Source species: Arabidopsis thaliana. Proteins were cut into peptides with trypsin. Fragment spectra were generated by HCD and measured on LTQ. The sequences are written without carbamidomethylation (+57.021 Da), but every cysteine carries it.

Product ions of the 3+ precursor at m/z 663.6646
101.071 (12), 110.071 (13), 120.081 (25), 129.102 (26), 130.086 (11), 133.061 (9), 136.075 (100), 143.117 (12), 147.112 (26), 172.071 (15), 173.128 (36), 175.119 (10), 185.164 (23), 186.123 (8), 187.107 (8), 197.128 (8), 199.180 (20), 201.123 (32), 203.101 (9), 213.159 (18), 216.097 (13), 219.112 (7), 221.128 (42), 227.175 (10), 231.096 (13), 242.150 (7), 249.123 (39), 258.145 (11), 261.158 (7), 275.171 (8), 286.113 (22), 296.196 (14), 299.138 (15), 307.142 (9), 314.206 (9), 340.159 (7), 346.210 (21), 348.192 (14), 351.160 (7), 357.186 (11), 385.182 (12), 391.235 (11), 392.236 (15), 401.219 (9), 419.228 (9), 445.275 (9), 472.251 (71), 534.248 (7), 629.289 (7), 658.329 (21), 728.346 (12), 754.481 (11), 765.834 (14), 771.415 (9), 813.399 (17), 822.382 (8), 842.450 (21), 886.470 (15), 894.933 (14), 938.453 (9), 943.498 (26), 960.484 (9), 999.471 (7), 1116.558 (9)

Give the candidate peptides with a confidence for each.
#1 LSYGLSSDHCDPVLVAQK [0.99]

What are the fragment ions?
101.071 imm(Q); 110.071 imm(H); 129.102 y1-H2O; 130.086 y1-NH3; 136.075 imm(Y); 147.112 y1; 173.128 a2; 201.123 b2; 258.145 y2-NH3; 275.171 y2; 346.210 y3; 445.275 y4; 728.346 y13++; 754.481 y7; 813.399 y15++; 822.382 b15++; 894.933 y16++; 938.453 y17++

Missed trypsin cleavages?
Zero missed sites.

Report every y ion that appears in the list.
y1, y2, y3, y4, y7, y13, y15, y16 and y17.

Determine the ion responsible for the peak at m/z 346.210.
The ion at m/z 346.210 is y3, corresponding to the last 3 residues (AQK), charge 1+.

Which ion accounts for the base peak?
The peak at m/z 136.075 is the ion imm(Y), which here means the immonium ion of tyrosine.